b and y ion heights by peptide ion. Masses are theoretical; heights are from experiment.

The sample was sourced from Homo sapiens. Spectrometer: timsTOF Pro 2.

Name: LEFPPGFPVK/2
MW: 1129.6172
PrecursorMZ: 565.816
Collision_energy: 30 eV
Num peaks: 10
243.134 29 b2
343.234 23 y3
390.202 30 b3
487.255 48 b4
547.324 21 y5
644.377 100 y6
741.429 59 y7
788.398 9 b7
888.498 19 y8
1017.540 41 y9

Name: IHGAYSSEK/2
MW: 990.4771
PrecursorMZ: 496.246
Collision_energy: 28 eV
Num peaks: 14
251.150 46 b2
276.155 9 y2
308.172 7 b3
363.187 29 y3
379.209 12 b4
450.219 14 y4
542.272 15 b5
613.283 22 y5
629.304 12 b6
684.320 15 y6
716.336 6 b7
741.341 100 y7
845.379 12 b8
878.400 26 y8

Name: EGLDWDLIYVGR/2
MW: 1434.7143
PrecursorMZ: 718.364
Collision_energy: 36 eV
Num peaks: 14
232.140 61 y2
300.155 9 b3
331.209 42 y3
415.182 51 b4
494.272 100 y4
607.356 61 y5
716.289 38 b6
720.440 71 y6
829.373 9 b7
835.467 67 y7
942.457 22 b8
1021.547 50 y8
1105.520 39 b9
1136.573 9 y9

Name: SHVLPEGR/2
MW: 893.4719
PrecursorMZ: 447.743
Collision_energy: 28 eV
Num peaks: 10
225.098 33 b2
232.140 34 y2
324.167 55 b3
361.183 18 y3
437.251 16 b4
458.236 57 y4
534.303 9 b5
571.320 96 y5
670.388 100 y6
807.447 4 y7

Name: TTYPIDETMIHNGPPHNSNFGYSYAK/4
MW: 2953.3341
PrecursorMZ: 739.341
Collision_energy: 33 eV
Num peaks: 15
203.103 46 b2
463.219 15 b4
475.224 30 y8^2
651.805 27 b11^2
688.330 8 y6
691.330 19 b6
741.344 31 y13^2
826.876 43 y15^2
835.398 8 y7
895.406 27 y16^2
1017.468 18 y18^2
1036.473 8 y9
1132.513 18 y20^2
1150.516 100 y10
1190.027 31 y21^2

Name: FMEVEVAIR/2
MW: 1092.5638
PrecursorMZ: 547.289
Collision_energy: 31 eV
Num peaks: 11
279.116 29 b2
288.203 21 y2
359.240 19 y3
408.159 37 b3
458.309 49 y4
507.227 19 b4
587.351 90 y5
686.420 73 y6
735.338 10 b6
815.462 100 y7
946.503 30 y8

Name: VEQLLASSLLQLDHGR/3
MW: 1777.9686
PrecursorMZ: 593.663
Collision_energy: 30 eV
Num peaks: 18
357.177 34 b3
369.199 32 y3
419.730 76 y7^2
470.261 12 b4
484.226 56 y4
519.788 54 y9^2
563.304 69 y10^2
583.345 26 b5
597.310 52 y5
598.823 59 y11^2
655.365 48 y12^2
711.907 88 y13^2
725.369 100 y6
775.936 37 y14^2
838.453 37 y7
840.457 51 y15^2
1038.569 12 y9
1196.638 12 y11

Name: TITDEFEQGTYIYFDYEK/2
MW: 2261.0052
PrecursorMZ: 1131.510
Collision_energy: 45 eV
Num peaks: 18
276.155 28 y2
316.187 51 b3
431.214 34 b4
439.219 8 y3
554.246 41 y4
560.256 40 b5
701.314 30 y5
707.325 23 b6
836.367 21 b7
864.377 100 y6
964.426 50 b8
977.461 35 y7
1021.447 24 b9
1122.495 32 b10
1140.525 9 y8
1241.573 9 y9
1298.594 7 y10
1398.642 7 b12

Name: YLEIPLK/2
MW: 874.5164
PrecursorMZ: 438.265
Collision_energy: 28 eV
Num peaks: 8
260.197 13 y2
277.155 15 b2
357.250 100 y3
406.197 13 b3
470.334 19 y4
599.376 26 y5
712.460 26 y6
729.418 24 b6

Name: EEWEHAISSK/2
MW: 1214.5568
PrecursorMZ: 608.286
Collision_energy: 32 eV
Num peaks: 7
321.177 100 y3
445.172 55 b3
505.298 76 y5
642.357 86 y6
782.310 55 b6
895.394 86 b7
957.479 29 y8

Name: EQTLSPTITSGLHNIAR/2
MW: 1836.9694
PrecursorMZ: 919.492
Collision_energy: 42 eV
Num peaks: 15
258.108 58 b2
359.156 53 b3
472.240 100 b4
473.283 70 y4
559.272 85 b5
610.342 40 y5
723.426 19 y6
757.373 79 b7
780.448 85 y7
867.480 47 y8
870.457 66 b8
968.527 87 y9
1058.536 21 b10
1279.712 83 y12
1366.744 87 y13

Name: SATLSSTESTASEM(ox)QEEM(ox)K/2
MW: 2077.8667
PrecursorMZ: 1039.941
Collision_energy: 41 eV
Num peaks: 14
260.124 22 b3
373.208 44 b4
423.191 62 y3
460.240 80 b5
552.233 44 y4
648.320 60 b7
680.292 100 y5
777.362 58 b8
827.327 74 y6
864.395 80 b9
956.370 24 y7
965.442 74 b10
1043.402 60 y8
1215.487 42 y10

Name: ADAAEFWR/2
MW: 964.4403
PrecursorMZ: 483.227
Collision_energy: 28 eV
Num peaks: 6
258.108 74 b3
508.267 45 y3
637.309 60 y4
708.346 53 y5
779.383 100 y6
894.410 38 y7

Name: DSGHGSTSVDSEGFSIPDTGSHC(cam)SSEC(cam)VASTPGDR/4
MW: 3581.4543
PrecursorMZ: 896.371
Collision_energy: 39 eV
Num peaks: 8
347.167 60 y3
472.191 67 b10^2
703.337 27 y7
802.405 45 y8
828.348 55 b9
1010.410 73 y19^2
1010.922 100 b21^2
1066.952 75 y20^2